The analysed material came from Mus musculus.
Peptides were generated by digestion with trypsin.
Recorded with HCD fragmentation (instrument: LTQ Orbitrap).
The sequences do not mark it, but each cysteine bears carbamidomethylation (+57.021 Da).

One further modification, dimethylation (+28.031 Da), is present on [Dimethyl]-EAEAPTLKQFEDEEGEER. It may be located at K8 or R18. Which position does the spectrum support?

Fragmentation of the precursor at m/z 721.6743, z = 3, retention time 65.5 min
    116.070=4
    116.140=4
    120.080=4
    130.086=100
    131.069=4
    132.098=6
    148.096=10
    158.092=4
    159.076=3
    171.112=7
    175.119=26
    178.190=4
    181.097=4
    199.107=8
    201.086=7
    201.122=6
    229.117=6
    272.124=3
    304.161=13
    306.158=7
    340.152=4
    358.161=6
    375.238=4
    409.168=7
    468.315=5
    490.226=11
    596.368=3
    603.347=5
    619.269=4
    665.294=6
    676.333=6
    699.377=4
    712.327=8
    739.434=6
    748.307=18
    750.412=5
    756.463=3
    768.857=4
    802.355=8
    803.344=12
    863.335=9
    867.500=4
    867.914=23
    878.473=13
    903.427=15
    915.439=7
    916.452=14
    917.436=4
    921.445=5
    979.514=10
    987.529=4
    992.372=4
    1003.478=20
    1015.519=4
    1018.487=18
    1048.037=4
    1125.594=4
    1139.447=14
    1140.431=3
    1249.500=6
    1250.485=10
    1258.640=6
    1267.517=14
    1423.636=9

The site that agrees with y_1 at 175.119, y_6 at 748.307 and y_10 at 1267.517 is K8 and not R18. The site is K8, and the peptide is written [Dimethyl]-EAEAPTLK[Dimethyl]QFEDEEGEER.

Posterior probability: 0.90
Interpreted peaks:
- 120.080: Imm-F
- 130.086: a_1
- 158.092: y_1-NH3
- 171.112: internal-PT-CO
- 175.119: y_1
- 181.097: internal-PT-H2O
- 199.107: internal-PT
- 201.086: internal-AE
- 201.122: a_2
- 229.117: b_2
- 272.124: internal-AEA
- 304.161: y_2
- 340.152: b_3-H2O
- 358.161: b_3
- 468.315: internal-PTLK[Dimethyl]
- 490.226: y_4
- 619.269: y_5
- 712.327: y_11^2+
- 748.307: y_6
- 768.857: y_12^2+
- 863.335: y_7
- 867.914: y_14^2+
- 903.427: y_15^2+
- 992.372: y_8
- 1003.478: y_17^2+
- 1139.447: y_9
- 1249.500: y_10-H2O
- 1250.485: y_10-NH3
- 1267.517: y_10
- 1423.636: y_11